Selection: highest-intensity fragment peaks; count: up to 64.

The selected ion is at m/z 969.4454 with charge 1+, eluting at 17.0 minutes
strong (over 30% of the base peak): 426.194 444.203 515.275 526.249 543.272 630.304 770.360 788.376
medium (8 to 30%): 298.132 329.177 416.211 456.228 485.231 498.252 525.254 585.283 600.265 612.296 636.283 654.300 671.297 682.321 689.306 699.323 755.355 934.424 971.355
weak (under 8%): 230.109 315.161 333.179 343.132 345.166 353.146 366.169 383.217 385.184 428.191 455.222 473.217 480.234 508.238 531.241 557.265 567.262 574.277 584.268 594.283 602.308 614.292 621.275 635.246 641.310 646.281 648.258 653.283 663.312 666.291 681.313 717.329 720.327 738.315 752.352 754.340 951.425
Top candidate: DVTQVSSAY - confident, 99%
Mods: none; Chemical formula: C41H64N10O17; Error: -7.2 ppm; Share of listed intensity explained: 69%; Bonds covered: 7 of 8; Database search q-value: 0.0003; Source protein: Src substrate cortactin (CTTN, Q14247); Position in protein: 326-334; Protein's organism: Homo sapiens
Peak labels: y_5 = 526.249; y_6 = 654.300; y_7 = 755.355; b_4 = 444.203; b_5 = 543.272; b_6 = 630.304; b_7 = 717.329; b_8 = 788.376; y_5-H2O = 508.238; y_6-H2O = 636.283; y_7-NH3 = 738.315; b_4-H2O = 426.194; b_5-H2O = 525.254; b_6-H2O = 612.296; b_7-H2O = 699.323; b_8-H2O = 770.360; a_4 = 416.211; a_5 = 515.275; a_6 = 602.308; precursor-H2O = 951.425; int. TQ = 230.109; int. QVS = 315.161; int. VTQ = 329.177

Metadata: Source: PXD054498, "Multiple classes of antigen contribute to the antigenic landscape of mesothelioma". Species sampled: Homo sapiens. Recorded for this sample: material: pleural effusion cells; clinical group: epithelioid malignant pleural mesothelioma; extract: HLA class I peptides (W6/32 immunoprecipitation). Digestion protocol: none (no protease). Acquired on Bruker Daltonics timsTOF series.